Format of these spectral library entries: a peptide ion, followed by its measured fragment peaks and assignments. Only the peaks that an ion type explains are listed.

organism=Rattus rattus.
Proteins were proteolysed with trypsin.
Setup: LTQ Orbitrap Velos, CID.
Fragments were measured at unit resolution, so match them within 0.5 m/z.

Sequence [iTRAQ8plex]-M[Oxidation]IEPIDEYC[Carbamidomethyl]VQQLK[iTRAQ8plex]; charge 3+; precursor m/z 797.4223
410.88 3 y4++
451.39 68 y1
540.36 3 y6++
546.42 3 y2-H2O
564.43 50 y2
574.88 10 b7++
622.10 6 y7++
656.58 15 b8++
675.50 13 y3-NH3
692.45 30 y3
693.51 13 y3 isotope
694.48 41 b3
695.45 8 b3 isotope
736.57 8 b9++
802.62 7 y4-H2O
803.58 14 y4-NH3
804.71 4 y4-NH3 isotope
820.61 30 y4
821.62 10 y4 isotope
904.62 22 b5
905.63 14 b5 isotope
914.30 41 b12++
919.67 16 y5
920.78 6 y5 isotope
970.84 100 b13++
1019.62 9 b6
1020.60 4 b6 isotope
1062.66 4 y6-NH3
1079.69 9 y6
1080.71 3 y6 isotope
1148.58 25 b7
1149.63 16 b7 isotope
1311.71 17 b8
1312.78 9 b8 isotope
1471.67 6 b9
1472.62 4 b9 isotope
1570.74 13 b10
1571.68 10 b10 isotope
Estimated probability: 0.99